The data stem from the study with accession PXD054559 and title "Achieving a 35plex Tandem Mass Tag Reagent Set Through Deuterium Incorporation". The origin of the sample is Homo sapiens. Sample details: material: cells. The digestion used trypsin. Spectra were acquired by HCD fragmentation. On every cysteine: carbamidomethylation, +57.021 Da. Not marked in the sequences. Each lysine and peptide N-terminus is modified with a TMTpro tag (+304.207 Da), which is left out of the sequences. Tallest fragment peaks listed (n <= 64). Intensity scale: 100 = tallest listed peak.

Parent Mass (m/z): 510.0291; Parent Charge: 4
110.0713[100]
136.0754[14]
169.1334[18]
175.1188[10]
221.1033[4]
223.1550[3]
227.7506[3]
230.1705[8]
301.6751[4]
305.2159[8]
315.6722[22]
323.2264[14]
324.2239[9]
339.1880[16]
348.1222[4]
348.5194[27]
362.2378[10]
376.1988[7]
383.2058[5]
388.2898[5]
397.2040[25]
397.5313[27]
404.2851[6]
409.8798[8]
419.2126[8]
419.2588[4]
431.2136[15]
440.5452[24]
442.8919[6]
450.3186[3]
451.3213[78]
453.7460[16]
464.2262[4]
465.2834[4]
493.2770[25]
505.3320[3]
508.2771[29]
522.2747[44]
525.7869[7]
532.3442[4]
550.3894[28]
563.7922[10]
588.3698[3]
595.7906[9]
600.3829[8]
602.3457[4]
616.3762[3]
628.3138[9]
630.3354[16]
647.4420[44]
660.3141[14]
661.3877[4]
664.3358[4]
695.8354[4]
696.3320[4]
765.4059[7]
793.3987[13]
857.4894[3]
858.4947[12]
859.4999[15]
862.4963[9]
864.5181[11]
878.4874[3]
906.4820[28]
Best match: GMHYLHM(+15.99)EAPVK
Conf.: 99%
Mass error: +2.0 ppm
Share of listed intensity explained: 69%
Bonds covered: 11 of 11
Protein: Mitogen-activated protein kinase kinase kinase 20 (MAP3K20, Q9NYL2)
Protein positions: 117-128
Observed mass: 2036.087 Da
Order not fixed by the main ion series: none
Peak annotations: 110.0713: H immonium; 136.0754: Y immonium; 305.2159: cleaved tag; 315.6722: b_3++; 324.2239: y_3++; 348.1222: internal-M(+15.99)EA; 348.5194: b_6+++; 362.2378: b_1+; 397.2040: b_4++; 397.5313: b_7+++; 440.5452: b_8+++; 451.3213: y_1+; 453.7460: b_5++; 464.2262: b_9+++; 465.2834: a_2+; 493.2770: b_2+; 522.2747: b_6++; 550.3894: y_2+; 595.7906: b_7++; 602.3457: a_3+; 630.3354: b_3+; 647.4420: y_3+; 660.3141: b_8++; 695.8354: b_9++; 696.3320: b_9++ isotope; 765.4059: a_4+; 793.3987: b_4+; 878.4874: a_5+; 906.4820: b_5+